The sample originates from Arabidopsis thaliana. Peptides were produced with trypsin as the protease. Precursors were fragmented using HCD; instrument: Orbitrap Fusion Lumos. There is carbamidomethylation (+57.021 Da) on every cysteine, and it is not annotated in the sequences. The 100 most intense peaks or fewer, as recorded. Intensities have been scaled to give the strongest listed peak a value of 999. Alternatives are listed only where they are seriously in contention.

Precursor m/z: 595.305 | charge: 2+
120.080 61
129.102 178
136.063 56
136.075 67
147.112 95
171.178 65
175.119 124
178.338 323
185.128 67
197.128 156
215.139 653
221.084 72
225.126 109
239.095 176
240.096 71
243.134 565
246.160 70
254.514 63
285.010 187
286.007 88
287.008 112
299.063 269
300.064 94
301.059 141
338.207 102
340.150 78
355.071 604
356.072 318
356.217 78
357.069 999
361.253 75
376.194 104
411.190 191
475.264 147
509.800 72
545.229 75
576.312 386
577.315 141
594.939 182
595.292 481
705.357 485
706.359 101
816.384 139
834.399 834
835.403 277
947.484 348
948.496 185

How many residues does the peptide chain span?
It has 10 residues.

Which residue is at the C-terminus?
Residue: arginine (R).

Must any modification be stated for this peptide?
None.

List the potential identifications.
ELIEETVNSR [almost certain]

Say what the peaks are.
175.12: y1, 215.14: a2, 225.13: b2-H2O, 243.13: b2, 338.21: b3-H2O, 356.22: b3, 376.19: y3, 475.26: y4, 576.31: y5, 577.32: y5 iso1, 705.36: y6, 706.36: y6 iso1, 816.38: y7-H2O, 834.40: y7, 835.40: y7 iso1, 947.48: y8

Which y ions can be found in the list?
y1, y3, y4, y5, y6, y7 and y8.